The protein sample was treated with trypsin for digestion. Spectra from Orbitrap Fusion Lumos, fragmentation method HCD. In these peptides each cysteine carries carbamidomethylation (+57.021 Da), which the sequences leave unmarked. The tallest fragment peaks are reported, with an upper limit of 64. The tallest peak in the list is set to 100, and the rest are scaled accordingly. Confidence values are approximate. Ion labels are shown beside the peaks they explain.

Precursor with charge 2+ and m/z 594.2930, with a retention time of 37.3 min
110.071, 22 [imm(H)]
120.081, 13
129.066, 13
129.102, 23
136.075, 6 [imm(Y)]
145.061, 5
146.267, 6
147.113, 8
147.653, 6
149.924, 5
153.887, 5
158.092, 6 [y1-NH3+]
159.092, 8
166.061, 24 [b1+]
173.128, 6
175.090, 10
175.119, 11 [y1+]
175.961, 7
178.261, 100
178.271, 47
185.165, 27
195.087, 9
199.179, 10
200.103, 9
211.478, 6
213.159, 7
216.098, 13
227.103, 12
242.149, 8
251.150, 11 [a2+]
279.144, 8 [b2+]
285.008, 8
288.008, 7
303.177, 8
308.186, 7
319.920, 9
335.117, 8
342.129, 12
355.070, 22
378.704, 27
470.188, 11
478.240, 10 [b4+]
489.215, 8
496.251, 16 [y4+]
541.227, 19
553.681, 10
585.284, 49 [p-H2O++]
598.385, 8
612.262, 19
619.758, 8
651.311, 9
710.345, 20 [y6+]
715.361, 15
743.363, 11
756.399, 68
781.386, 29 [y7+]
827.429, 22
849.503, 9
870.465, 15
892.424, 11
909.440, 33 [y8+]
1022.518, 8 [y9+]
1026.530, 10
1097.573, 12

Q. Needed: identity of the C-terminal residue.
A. R = arginine.

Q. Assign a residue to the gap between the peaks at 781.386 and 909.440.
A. Gap 128.054: glutamine (Q), residue mass 128.059.

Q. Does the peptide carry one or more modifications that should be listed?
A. Yes; formylation on the N-terminus.

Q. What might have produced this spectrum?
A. (fo)-HLQAVDYASR
Estimated confidence: 85%

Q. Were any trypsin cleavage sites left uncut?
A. None were missed.

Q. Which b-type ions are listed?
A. b1, b2 and b4.

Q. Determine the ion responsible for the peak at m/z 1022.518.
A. m/z 1022.518: y9+, the last 9 residues (LQAVDYASR), charge 1+.

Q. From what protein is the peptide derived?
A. Synaptic vesicle glycoprotein 2A (SV2A, A0A096NYL0, Papio anubis), residues 474 to 483.